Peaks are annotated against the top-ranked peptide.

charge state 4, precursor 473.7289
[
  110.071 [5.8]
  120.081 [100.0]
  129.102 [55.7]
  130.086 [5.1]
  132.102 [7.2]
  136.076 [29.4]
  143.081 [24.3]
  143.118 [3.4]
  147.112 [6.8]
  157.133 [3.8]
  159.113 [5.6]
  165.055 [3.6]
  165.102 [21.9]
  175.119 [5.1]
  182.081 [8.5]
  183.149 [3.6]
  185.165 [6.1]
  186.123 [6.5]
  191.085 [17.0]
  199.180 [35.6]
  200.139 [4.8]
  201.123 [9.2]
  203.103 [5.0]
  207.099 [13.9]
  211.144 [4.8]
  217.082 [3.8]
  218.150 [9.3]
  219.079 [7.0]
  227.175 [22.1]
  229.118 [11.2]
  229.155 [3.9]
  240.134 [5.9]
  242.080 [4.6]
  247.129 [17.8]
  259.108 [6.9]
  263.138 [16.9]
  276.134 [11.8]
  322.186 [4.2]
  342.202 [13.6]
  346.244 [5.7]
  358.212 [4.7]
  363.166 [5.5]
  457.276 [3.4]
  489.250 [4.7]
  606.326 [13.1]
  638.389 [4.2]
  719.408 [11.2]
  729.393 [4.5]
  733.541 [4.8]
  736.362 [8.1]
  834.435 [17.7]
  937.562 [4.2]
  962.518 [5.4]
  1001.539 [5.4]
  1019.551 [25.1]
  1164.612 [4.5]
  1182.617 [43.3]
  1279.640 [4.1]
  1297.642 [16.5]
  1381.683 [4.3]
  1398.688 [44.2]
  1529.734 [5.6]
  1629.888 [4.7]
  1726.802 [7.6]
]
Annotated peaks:
| m/z | ion |
|---|---|
| 147.112 | y1+ |
| 218.150 | y2+ |
| 346.244 | y3+ |
| 606.326 | y5+ |
| 719.408 | y6+ |
| 834.435 | y7+ |
| 1019.551 | y9+ |
| 1182.617 | y10+ |
| 1297.642 | y11+ |
| 1398.688 | y12+ |
| 1529.734 | y13+ |
| 276.134 | b2+ |
| 363.166 | b3+ |
| 129.102 | y1-H2O+ |
| 130.086 | y1-NH3+ |
| 200.139 | y2-H2O+ |
| 201.123 | y2-NH3+ |
| 457.276 | y4-H2O+ |
| 1001.539 | y9-H2O+ |
| 1164.612 | y10-H2O+ |
| 1279.640 | y11-H2O+ |
| 1726.802 | y15-H2O+ |
| 259.108 | b2-NH3+ |
| 186.123 | GK internal |
| 191.085 | SM-CO internal |
| 217.082 | TD internal |
| 219.079 | SM internal |
| 229.118 | DL internal |
| 120.081 | immonium F |
| 136.076 | immonium Y |
Top candidate: FQSMTDYGKDLMEKAK
Confidence: 99%
Next best: -
Modified residues: none
Calculated mass: 1890.8856 Da
Mass error: +0.5 ppm
Share of listed intensity explained: 63%
Cleavages seen: 12 of 15
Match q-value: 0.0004
Protein match: Apolipoprotein A-II (Apoa2, P09813)
Position in protein: 38-53
Protein's organism: Mus musculus
Measured neutral mass: 1890.886 Da
Residues the ladder does not order: F1-Q2, G8-K9, M12-E13

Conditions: The material is from Mus musculus. Peptidomics of mouse enteroendocrine cells (FACS-purified NeuroD1/YFP-positive cells), gastrointestinal tissue and primary intestinal culture supernatants to identify novel gut-derived peptides. Designs include regional comparison along the gut, basal versus forskolin/IBMX/glucose-stimulated secretion, and lean versus high fat diet-fed mice. Selected candidate peptides were then tested in vivo for effects on glucose tolerance. These peptides were analyzed without prior protease digestion. The mass spectrometer was Q Exactive.